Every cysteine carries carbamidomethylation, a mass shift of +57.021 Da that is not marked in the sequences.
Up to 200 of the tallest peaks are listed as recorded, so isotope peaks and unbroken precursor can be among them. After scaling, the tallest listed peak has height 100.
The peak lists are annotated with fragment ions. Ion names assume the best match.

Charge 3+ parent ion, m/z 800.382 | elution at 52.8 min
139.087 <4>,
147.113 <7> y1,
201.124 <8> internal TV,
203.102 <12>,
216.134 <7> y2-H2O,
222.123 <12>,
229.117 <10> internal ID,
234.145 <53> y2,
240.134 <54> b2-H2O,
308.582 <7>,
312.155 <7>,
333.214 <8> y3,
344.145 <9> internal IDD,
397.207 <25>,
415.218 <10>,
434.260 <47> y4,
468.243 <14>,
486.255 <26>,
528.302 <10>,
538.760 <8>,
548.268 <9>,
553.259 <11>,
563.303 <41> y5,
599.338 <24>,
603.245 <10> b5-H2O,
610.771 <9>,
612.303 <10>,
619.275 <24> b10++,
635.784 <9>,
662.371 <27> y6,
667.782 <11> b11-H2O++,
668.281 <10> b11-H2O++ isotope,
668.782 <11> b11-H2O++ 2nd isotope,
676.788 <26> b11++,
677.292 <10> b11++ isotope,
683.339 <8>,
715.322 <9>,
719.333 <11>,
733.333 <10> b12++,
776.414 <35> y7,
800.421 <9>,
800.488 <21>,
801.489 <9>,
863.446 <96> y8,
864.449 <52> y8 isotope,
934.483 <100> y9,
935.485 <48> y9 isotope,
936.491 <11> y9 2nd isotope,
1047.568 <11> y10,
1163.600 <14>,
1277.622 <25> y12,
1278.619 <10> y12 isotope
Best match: EKSEM(ox)KMEIDDLASNVETVSK, 0.80 or EKSEMKM(ox)EIDDLASNVETVSK, 0.15
Positional isomers that this scan does not fully resolve.
Protein's organism: Mus musculus; Precursor neutral mass: 2398.124 Da

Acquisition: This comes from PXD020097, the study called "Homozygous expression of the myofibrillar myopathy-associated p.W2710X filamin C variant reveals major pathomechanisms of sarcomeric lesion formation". Derived from Mus musculus. Sample details: material: soleus muscle fiber sarcoplasm, laser-microdissected; extract: tryptic digest. Digestion protease: trypsin. Recorded on Q Exactive.